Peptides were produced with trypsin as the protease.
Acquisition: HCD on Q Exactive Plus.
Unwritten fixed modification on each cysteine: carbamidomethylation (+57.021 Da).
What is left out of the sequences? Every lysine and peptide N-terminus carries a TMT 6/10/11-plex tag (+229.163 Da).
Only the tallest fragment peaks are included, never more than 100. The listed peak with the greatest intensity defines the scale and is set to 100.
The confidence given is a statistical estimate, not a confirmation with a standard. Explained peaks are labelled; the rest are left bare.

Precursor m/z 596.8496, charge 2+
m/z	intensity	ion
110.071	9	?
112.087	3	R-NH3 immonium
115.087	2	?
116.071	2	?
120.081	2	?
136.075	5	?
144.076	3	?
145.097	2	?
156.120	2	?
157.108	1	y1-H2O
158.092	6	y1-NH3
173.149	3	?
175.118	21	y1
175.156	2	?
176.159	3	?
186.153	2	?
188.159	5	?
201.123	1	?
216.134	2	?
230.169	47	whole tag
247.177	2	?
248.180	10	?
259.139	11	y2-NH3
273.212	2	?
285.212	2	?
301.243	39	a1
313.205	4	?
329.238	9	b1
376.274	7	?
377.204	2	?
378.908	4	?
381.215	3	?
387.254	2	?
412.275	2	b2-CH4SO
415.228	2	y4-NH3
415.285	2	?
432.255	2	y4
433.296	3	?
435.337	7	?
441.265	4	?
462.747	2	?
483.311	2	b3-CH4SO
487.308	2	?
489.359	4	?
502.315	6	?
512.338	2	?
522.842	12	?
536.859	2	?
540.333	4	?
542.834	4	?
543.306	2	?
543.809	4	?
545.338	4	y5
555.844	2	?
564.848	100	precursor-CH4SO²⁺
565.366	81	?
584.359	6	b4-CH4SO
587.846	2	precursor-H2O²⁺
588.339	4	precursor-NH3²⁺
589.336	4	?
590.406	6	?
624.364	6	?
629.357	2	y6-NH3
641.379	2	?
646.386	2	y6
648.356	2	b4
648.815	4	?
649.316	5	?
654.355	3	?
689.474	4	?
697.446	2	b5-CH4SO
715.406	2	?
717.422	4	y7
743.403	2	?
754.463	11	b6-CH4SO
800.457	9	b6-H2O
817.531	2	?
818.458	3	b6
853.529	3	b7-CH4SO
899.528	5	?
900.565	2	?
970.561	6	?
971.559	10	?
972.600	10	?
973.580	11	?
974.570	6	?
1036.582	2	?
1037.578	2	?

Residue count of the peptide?
9 residues.

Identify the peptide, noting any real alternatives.
VM[+15.9949]ATIGVTR
Est. probability: 0.99

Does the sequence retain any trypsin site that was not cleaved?
Zero missed sites.

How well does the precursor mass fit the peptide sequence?
From the calculated m/z, 596.8497, an error of -0.2 ppm follows.

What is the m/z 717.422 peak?
m/z 717.422 is due to y7, that is, the last 7 residues (ATIGVTR), charge 1+.

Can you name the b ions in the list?
b1, b4 and b6.